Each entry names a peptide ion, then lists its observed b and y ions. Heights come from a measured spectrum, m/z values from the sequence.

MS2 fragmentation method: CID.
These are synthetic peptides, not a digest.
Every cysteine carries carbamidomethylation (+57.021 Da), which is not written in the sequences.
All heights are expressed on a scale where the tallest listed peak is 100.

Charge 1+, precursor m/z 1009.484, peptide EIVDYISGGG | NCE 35
342.202  1 <b3>
390.198  4 <y5>
457.229  5 <b4>
553.262  8 <y6>
620.293  33 <b5>
668.289  13 <y7>
733.377  77 <b6>
767.357  15 <y8>
820.409  50 <b7>
877.430  56 <b8>
880.441  3 <y9>
934.452  100 <b9>

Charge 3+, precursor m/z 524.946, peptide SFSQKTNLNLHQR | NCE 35
175.119  2 <y1>
220.622  2 <y3^2>
235.108  9 <b2>
277.164  2 <y4^2>
303.178  7 <y2>
322.140  2 <b3>
334.185  2 <y5^2>
390.727  3 <y6^2>
440.236  17 <y3>
447.749  3 <y7^2>
450.198  2 <b4>
453.738  2 <b8^2>
498.273  5 <y8^2>
510.759  4 <b9^2>
553.320  9 <y4>
562.320  7 <y9^2>
567.301  2 <b10^2>
626.349  12 <y10^2>
635.831  4 <b11^2>
667.363  9 <y5>
669.865  100 <y11^2>
679.341  1 <b6>
699.860  2 <b12^2>
743.400  1 <y12^2>
780.448  1 <y6>
793.384  3 <b7>
894.490  1 <y7>
906.468  1 <b8>
995.538  2 <y8>
1020.511  2 <b9>

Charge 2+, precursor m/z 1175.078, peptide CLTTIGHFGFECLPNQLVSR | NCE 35
361.219  2 <y3>
474.303  5 <y4>
476.217  2 <b4>
589.301  3 <b5>
602.362  2 <y5>
608.311  1 <y10^2>
646.323  3 <b6>
681.845  1 <y11^2>
712.310  2 <b12^2>
716.405  5 <y6>
783.382  20 <b7>
813.458  96 <y7>
817.379  2 <b14^2>
852.420  16 <y14^2>
874.400  2 <b15^2>
880.930  27 <y15^2>
926.542  17 <y8>
930.450  28 <b8>
937.473  16 <y16^2>
938.429  4 <b16^2>
987.472  31 <b9>
994.971  3 <b17^2>
1038.520  20 <y18^2>
1044.506  4 <b18^2>
1086.572  37 <y9>
1088.022  9 <b19^2>
1095.062  4 <y19^2>
1134.540  29 <b10>
1215.615  31 <y10>
1263.583  20 <b11>
1362.683  18 <y11>
1419.705  100 <y12>
1423.613  11 <b12>
1536.697  51 <b13>
1566.773  81 <y13>
1633.750  2 <b14>
1703.832  22 <y14>
1747.793  3 <b15>
1760.854  75 <y15>
1873.938  7 <y16>
1875.852  6 <b16>
1974.985  2 <y17>
1988.936  6 <b17>

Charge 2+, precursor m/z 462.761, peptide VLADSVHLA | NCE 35
203.139  1 <y2>
213.160  36 <b2>
284.197  5 <b3>
340.198  3 <y3>
361.695  2 <b7^2>
399.224  3 <b4>
413.227  4 <y8^2>
418.237  8 <b8^2>
439.266  3 <y4>
486.256  1 <b5>
526.298  4 <y5>
585.324  1 <b6>
641.325  10 <y6>
712.362  100 <y7>
722.383  2 <b7>
825.446  3 <y8>

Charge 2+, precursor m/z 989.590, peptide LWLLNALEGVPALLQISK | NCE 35
347.229  2 <y3>
413.255  5 <b3>
475.287  4 <y4>
484.811  1 <y9^2>
513.321  1 <y10^2>
526.339  2 <b4>
577.843  2 <y11^2>
588.372  6 <y5>
634.385  2 <y12^2>
640.382  3 <b5>
701.456  3 <y6>
711.419  7 <b6>
726.925  4 <y14^2>
772.493  3 <y7>
783.467  1 <y15^2>
824.503  13 <b7>
840.009  5 <y16^2>
869.545  100 <y8>
933.048  2 <y17^2>
953.545  12 <b8>
968.614  19 <y9>
1010.567  4 <b9>
1025.635  34 <y10>
1109.635  44 <b10>
1154.678  19 <y11>
1267.762  13 <y12>
1277.725  2 <b12>
1338.799  3 <y13>
1390.809  5 <b13>
1452.842  5 <y14>
1503.893  3 <b14>
1565.926  2 <y15>
1631.952  3 <b15>

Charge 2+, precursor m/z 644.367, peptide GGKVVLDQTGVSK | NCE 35
234.145  8 <y2>
243.145  9 <b3>
333.213  2 <y3>
342.214  44 <b4>
390.235  7 <y4>
441.282  31 <b5>
491.282  9 <y5>
527.798  1 <b11^2>
554.366  30 <b6>
587.346  8 <y11^2>
615.856  1 <y12^2>
619.341  26 <y6>
669.393  19 <b7>
734.368  49 <y7>
797.452  4 <b8>
847.452  75 <y8>
898.499  5 <b9>
946.520  100 <y9>
955.521  3 <b10>
1045.589  38 <y10>
1054.589  16 <b11>
1141.621  5 <b12>

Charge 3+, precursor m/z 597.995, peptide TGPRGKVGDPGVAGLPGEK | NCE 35
256.129  1 <b3>
272.160  1 <y5^2>
333.177  4 <y3>
348.711  5 <b7^2>
377.222  2 <b8^2>
385.724  1 <y8^2>
412.230  12 <b4>
430.230  40 <y4>
434.735  100 <b9^2>
462.761  89 <y10^2>
469.252  2 <b5>
483.262  4 <b10^2>
511.773  8 <b11^2>
543.314  3 <y5>
561.307  25 <b12^2>
625.336  1 <b14^2>
671.372  45 <y7>
681.878  23 <b15^2>
696.415  5 <b7>
753.437  4 <b8>
758.915  2 <b17^2>
768.928  3 <y16^2>
770.441  12 <y8>
823.436  14 <b18^2>
827.462  13 <y9>
868.464  69 <b9>
924.515  64 <y10>
1096.563  1 <y12>

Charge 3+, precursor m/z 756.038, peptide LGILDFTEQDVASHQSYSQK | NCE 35
284.197  8 <b3>
362.203  1 <y3>
370.682  2 <y6^2>
397.281  5 <b4>
512.308  7 <b5>
518.246  4 <y9^2>
567.781  3 <y10^2>
612.299  2 <y5>
625.294  3 <y11^2>
659.376  5 <b6>
689.323  5 <y12^2>
740.357  2 <y6>
804.368  28 <y14^2>
877.903  48 <y15^2>
889.467  2 <b8>
935.416  100 <y16^2>
964.448  2 <y8>
991.958  84 <y17^2>
1035.485  2 <y9>
1048.500  5 <y18^2>
1077.011  17 <y19^2>
1132.552  2 <b10>
1134.554  1 <y10>